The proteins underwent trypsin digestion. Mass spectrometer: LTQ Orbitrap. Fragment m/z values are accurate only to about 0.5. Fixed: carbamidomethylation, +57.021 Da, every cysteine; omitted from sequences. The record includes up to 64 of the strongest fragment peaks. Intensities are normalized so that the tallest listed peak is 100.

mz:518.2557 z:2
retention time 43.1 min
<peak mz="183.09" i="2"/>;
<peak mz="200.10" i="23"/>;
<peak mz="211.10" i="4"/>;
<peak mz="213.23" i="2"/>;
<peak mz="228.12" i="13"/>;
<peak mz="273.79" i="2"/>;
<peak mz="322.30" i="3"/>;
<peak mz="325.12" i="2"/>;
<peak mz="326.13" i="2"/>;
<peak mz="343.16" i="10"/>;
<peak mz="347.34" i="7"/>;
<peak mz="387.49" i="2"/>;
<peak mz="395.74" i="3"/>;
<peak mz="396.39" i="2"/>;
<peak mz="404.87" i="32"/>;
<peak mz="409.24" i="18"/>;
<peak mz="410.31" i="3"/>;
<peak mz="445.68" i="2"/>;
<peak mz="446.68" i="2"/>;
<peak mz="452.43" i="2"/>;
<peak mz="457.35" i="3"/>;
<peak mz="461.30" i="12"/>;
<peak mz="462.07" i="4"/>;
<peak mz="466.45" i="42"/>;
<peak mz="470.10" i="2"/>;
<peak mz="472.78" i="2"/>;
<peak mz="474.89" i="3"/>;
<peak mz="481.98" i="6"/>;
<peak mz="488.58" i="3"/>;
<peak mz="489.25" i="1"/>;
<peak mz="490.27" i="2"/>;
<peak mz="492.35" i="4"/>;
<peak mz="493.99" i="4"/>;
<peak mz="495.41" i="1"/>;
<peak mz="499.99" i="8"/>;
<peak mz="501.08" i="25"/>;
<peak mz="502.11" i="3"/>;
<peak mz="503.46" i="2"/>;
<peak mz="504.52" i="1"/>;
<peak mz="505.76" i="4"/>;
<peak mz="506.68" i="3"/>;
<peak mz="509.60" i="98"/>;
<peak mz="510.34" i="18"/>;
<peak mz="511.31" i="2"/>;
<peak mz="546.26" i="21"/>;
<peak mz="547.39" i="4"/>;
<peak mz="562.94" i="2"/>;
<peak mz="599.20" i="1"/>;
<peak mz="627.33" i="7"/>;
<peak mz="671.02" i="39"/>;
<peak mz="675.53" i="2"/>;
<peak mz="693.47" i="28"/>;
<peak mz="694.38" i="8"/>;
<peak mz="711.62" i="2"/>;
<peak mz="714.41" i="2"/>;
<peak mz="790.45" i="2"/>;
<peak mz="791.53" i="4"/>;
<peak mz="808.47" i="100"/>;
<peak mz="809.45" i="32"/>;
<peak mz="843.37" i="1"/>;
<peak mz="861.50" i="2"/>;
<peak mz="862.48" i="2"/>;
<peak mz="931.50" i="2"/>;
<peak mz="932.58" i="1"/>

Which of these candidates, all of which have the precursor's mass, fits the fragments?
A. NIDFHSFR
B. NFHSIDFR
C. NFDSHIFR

Candidate A: NIDFHSFR.

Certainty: 99%
Labelled peaks: y(6) at 808.47, p-H2O(2+) at 509.60, y(6) iso1 at 809.45, y(6)(2+) at 404.87, y(5) at 693.47, a(2) at 200.10, y(4) at 546.26, y(3) at 409.24, b(2) at 228.12, y(7)(2+) at 461.30, b(3) at 343.16, y(5) iso1 at 694.38, b(5) at 627.33, y(5)(2+) at 347.34, y(4) iso1 at 547.39, b(2)-NH3 at 211.10, y(2) at 322.30, y(3) iso1 at 410.31, y(4)(2+) at 273.79, b(4) at 490.27, b(3)-NH3 at 326.13, b(6) at 714.41